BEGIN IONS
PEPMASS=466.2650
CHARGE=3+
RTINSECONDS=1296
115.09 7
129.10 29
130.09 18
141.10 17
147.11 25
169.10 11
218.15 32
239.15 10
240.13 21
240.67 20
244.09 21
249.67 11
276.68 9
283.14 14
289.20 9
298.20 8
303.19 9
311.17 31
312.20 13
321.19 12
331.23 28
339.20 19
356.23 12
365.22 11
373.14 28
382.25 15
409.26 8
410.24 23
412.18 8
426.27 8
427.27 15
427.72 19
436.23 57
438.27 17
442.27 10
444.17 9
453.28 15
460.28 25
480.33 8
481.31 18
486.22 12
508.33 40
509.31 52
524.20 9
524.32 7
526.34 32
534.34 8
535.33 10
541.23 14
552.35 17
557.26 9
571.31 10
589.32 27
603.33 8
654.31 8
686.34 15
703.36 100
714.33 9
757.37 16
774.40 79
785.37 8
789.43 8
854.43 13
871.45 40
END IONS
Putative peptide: QKVVAPANEELAK
Certainty: probable
Competing matches: QKVAVPANEELAK, outside chance
Two adjacent residues could be the other way round.
Mods: none; Elemental formula: C61H105N17O20; Calculated mass: 1395.7722 Da; Matched intensity: 74%; Backbone bonds with an ion: 9 of 12; Observed mass: 1395.773 Da; Stretches of unproven order: Q1-V3, V4-A5
Peak identities (best match):
ion	m/z
y1	147.11
y2	218.15
y3	331.23
y4	460.28
y5	589.32
y6	703.36
y7	774.40
y8	871.45
y8²⁺	436.23
b3	356.23
b5	526.34
b6²⁺	312.20
y1-H2O	129.10
y1-NH3	130.09
y4-H2O	442.27
y5-H2O	571.31
y6-NH3	686.34
y7-NH3	757.37
y8-NH3	854.43
y8-NH3²⁺	427.72
b2-H2O	239.15
b2-NH3	240.13
b3-NH3	339.20
b4-NH3	438.27
b5-H2O	508.33
b5-NH3	509.31
b6-H2O²⁺	303.19
AP-CO internal	141.10
AP internal	169.10
NE internal	244.09
PAN internal	283.14
NEE internal	373.14
PANE internal	412.18
ANEE internal	444.17
NEEL internal	486.22
PANEE internal	541.23
PANEEL internal	654.31

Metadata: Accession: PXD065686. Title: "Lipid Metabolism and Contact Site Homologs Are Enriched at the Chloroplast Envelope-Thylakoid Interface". The sample originates from Lathyrus oleraceus. The sample: material: chloroplast membrane fraction; extract: sucrose gradient membrane fraction, in-gel tryptic digest. The protein sample was treated with trypsin for digestion. Acquired on Orbitrap Eclipse.